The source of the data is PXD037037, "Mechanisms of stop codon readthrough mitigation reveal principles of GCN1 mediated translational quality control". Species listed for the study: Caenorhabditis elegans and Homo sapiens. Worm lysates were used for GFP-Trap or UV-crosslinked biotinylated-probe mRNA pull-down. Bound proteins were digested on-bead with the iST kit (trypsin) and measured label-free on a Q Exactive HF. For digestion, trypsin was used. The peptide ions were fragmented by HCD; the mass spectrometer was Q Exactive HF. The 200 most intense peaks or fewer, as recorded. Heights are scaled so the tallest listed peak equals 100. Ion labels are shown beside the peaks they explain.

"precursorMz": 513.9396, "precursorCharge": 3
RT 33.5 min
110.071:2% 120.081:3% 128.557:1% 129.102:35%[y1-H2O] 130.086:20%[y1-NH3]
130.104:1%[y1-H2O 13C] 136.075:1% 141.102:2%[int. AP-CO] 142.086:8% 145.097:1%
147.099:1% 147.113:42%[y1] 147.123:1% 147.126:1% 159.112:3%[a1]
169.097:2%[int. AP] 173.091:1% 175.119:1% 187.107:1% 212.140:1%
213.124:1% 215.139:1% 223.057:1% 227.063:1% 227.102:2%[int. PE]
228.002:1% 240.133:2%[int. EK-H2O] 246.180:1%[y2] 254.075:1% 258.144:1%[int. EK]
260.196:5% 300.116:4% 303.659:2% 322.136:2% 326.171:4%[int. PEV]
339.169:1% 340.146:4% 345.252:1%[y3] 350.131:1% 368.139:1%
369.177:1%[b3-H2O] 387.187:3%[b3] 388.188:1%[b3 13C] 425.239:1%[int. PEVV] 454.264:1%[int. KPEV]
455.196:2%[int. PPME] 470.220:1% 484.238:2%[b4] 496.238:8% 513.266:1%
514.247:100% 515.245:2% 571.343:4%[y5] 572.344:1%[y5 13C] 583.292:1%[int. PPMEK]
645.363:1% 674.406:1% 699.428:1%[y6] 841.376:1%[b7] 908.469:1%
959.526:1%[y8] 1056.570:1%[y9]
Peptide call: K[+58.0055]EAPPMEKPEVVK [uncertain]